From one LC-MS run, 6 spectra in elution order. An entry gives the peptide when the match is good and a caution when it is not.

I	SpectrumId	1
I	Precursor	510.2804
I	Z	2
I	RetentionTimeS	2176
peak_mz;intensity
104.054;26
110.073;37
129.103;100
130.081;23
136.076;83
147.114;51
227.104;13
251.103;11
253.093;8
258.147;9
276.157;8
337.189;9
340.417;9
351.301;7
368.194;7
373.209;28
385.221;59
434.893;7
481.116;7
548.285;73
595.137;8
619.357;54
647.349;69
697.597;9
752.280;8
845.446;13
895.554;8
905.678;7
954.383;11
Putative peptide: RLDYVPEK
Match confidence: almost certain, 98%
Precursor mass error: +1.5 ppm; Bond coverage: 5 of 7; Neutral mass: 1018.546 Da; Stretches of unproven order: R1-D3
What each peak is: 129.103 y1-H2O; 136.076 imm. Y; 147.114 y1; 227.104 internal-PE; 258.147 y2-H2O; 276.157 y2; 368.194 b3-NH3; 373.209 y3; 385.221 b3; 548.285 b4; 619.357 a5; 647.349 b5; 845.446 y7-H2O

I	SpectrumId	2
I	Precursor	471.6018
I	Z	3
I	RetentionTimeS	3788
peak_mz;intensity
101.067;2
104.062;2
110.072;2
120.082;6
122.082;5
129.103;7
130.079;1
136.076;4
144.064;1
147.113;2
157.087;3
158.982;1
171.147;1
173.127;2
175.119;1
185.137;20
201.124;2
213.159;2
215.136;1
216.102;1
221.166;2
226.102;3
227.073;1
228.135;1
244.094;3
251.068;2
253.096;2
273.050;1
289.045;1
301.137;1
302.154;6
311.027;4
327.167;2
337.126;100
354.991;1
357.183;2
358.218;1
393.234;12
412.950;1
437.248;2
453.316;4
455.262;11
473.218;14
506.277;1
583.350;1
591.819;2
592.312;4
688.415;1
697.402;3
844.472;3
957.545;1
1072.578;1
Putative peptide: LVQDLFNKPPNK
Match confidence: highly likely, 90%
Precursor mass error: +0.9 ppm; Bond coverage: 8 of 11; Neutral mass: 1411.784 Da; Stretches of unproven order: L1-V2, P9-N11
What each peak is: 120.082 imm. F; 129.103 y1-H2O; 147.113 y1; 213.159 b2; 228.135 y4++; 455.262 y4; 583.350 y5; 591.819 y10-H2O++; 592.312 y10-NH3++; 697.402 y6; 844.472 y7; 957.545 y8; 1072.578 y9

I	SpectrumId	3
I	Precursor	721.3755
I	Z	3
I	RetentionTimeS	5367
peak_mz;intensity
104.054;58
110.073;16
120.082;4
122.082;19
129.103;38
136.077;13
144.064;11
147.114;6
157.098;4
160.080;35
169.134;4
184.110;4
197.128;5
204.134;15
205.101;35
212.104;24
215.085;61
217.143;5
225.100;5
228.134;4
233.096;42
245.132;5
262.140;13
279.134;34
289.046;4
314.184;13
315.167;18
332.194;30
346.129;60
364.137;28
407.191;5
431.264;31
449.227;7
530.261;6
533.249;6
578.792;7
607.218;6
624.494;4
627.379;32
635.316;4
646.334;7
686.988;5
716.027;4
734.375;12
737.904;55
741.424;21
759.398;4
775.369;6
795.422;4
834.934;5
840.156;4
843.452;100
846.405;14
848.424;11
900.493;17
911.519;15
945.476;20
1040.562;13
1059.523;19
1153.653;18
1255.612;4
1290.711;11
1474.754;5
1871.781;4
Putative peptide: MTMLPNPSHLEAVNPVVQGK
Match confidence: almost certain, 99%
Precursor mass error: +1.1 ppm; Bond coverage: 14 of 19; Neutral mass: 2161.105 Da; Stretches of unproven order: M1-T2, P5-N6, P7-S8, A12-V13, P15-V16
What each peak is: 104.054 imm. M; 110.073 imm. H; 129.103 y1-H2O; 147.114 y1; 169.134 internal-PV-CO; 184.110 internal-PN-CO; 197.128 internal-PV; 204.134 y2; 205.101 a2; 212.104 internal-PN; 215.085 b2-H2O; 225.100 internal-SH; 228.134 internal-VQ; 233.096 b2; 245.132 internal-ML; 314.184 y3-H2O; 315.167 y3-NH3; 332.194 y3; 346.129 b3-H2O; 364.137 b3; 431.264 y4; 533.249 internal-PNPSH; 627.379 y6; 635.316 internal-PSHLEA; 646.334 internal-PNPSHL; 737.904 y14++; 741.424 y7; 834.934 y16-NH3++; 843.452 y16++; 911.519 y9; 1040.562 y10; 1153.653 y11; 1290.711 y12

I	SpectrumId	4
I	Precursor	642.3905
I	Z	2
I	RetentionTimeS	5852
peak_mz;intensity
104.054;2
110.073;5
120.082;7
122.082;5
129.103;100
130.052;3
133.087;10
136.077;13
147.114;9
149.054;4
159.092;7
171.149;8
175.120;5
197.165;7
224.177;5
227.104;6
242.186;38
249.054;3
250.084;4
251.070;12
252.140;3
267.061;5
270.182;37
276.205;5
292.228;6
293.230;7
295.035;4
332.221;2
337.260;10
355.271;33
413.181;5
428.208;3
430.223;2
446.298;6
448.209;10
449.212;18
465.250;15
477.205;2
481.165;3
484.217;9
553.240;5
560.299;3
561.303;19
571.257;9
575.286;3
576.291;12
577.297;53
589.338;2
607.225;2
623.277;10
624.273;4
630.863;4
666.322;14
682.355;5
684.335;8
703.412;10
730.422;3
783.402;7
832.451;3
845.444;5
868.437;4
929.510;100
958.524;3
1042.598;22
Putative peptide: IKIPEWASIVK
Match confidence: almost certain, 99%
Precursor mass error: +1.2 ppm; Bond coverage: 6 of 10; Neutral mass: 1282.766 Da; Stretches of unproven order: I1-K2, W6-A7, S8-V10
What each peak is: 129.103 y1-H2O; 147.114 y1; 159.092 imm. W; 224.177 b2-H2O; 242.186 b2; 337.260 b3-H2O; 355.271 b3; 413.181 internal-PEW; 446.298 y4; 465.250 y8++; 484.217 internal-PEWA; 684.335 internal-PEWASI; 703.412 y6; 832.451 y7; 929.510 y8; 1042.598 y9

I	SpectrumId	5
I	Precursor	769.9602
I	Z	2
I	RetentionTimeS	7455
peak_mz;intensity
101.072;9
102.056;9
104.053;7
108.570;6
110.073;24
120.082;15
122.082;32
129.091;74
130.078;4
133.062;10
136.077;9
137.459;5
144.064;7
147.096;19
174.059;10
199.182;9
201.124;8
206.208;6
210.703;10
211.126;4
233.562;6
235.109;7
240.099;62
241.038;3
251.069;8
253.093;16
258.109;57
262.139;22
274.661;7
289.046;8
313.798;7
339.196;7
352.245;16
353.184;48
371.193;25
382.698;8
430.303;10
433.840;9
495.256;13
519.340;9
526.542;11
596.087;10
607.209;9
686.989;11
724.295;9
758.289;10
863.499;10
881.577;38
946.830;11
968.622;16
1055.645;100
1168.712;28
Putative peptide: EQLLSSPIIQGLIK
Match confidence: more likely than not, 65%
Other contenders: EQLLSSPIIQGLLK (less likely, 25%)
Mass alone cannot separate the I and L versions.
Neutral mass: 1537.906 Da
What each peak is (top candidate): 101.072 imm. Q; 102.056 a1; 201.124 internal-LS; 240.099 b2-H2O; 258.109 b2; 353.184 b3-H2O; 371.193 b3; 430.303 y4; 881.577 y8; 968.622 y9; 1055.645 y10

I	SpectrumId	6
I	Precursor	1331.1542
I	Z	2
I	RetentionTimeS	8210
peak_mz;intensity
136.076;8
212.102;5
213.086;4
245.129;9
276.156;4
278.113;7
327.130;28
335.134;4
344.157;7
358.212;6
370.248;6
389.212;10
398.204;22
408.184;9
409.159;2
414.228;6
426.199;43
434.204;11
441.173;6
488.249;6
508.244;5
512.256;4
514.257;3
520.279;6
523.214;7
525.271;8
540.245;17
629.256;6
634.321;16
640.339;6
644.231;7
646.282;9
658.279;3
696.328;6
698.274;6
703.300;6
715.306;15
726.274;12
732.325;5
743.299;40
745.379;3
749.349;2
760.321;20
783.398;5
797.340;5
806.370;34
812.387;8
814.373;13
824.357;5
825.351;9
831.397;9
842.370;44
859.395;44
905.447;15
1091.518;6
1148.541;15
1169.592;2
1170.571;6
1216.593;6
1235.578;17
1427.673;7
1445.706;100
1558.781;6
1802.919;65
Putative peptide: VGYNPDNVPFIPISGWVGDNMLEK
Match confidence: almost certain, 99%
Precursor mass error: -0.2 ppm; Bond coverage: 15 of 23; Neutral mass: 2660.294 Da; Stretches of unproven order: V1-N4, P5-D6, P9-F10, P12-I13, M21-L22, E23-K24
What each peak is: 136.076 imm. Y; 212.102 internal-NP; 213.086 internal-PD; 245.129 internal-PF; 276.156 y2; 278.113 internal-YN; 327.130 internal-NPD; 335.134 internal-GYN; 358.212 internal-PFI; 426.199 internal-PDNV; 434.204 b4; 441.173 internal-NPDN; 520.279 y4; 629.256 b6-NH3; 634.321 y5; 646.282 b6; 732.325 y6-NH3; 743.299 b7-NH3; 749.349 y6; 760.321 b7; 806.370 y7; 831.397 a8; 842.370 b8-NH3; 859.395 b8; 905.447 y8; 1091.518 y9; 1148.541 y10; 1216.593 b11; 1235.578 y11; 1445.706 y13; 1558.781 y14; 1802.919 y16

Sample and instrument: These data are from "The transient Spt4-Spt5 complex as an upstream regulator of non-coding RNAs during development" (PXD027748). The specimen is from Paramecium tetraurelia. Anti-FLAG M2 agarose immunoprecipitation from whole-cell lysates, glycine or 3xFLAG peptide elution; TCEP reduction, MMTS blocking, trypsin digestion; nanoACQUITY RP-18 nano-LC, 160 min ACN gradient, Q Exactive data-dependent MS/MS. Sample conditions: material: whole-cell extract; time: beginning of sexual cycle (meiosis); medium: WGP medium, then starved; extract: anti-FLAG immunoprecipitate. The peptides come from proteins digested with trypsin. Run on Q Exactive.